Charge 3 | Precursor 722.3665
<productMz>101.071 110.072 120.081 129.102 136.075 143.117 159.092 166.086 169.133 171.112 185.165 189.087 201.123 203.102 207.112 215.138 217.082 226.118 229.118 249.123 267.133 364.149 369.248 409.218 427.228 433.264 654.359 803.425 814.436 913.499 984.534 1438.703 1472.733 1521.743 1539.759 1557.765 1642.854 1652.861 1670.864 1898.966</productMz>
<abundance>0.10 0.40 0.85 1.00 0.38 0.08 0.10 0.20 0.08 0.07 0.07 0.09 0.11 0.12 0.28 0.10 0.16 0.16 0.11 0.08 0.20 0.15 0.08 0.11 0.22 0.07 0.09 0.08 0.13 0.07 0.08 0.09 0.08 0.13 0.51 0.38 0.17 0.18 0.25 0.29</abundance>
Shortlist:
#1 (+42.01)-ANKAPSQMERSITTIIDTF (prob. 90%)
Modified residues: acetylation on the N-terminus
Calculated mass: 2164.0834 Da
Share of listed intensity explained: 54%
Bond coverage: 5 of 18
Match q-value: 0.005
Protein match: Protein S100-A9 (S100a9, P31725)
Residues: 2-20
Protein's organism: Mus musculus
Measured neutral mass: 2164.078 Da
Order not shown by the fragments: A1-A4, P5-T14, I16-D17
Interpreted peaks:
mz,ion
166.086,y1
267.133,y2
427.228,b4
1557.765,b14
1670.864,b15
1898.966,b17
249.123,y2-H2O
364.149,y3-H2O
409.218,b4-H2O
1438.703,b13-H2O
1539.759,b14-H2O
1642.854,a15
189.087,internal DT-CO
201.123,internal SI
203.102,internal TT
215.138,internal IT
217.082,internal DT
229.118,internal ID
101.071,Imm-Q
120.081,Imm-F

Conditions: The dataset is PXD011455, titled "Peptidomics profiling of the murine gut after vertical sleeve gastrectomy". The sample under study is from Mus musculus. Tissue homogenised in 6M guanidine HCl, proteins precipitated with 80% acetonitrile, HLB micro-elution SPE, reduction and alkylation; nano and normal flow LC-MS/MS on Ultimate 3000 with Q Exactive Plus, data-dependent acquisition, intact peptide search. A protease was not used on the sample before the peptides were measured.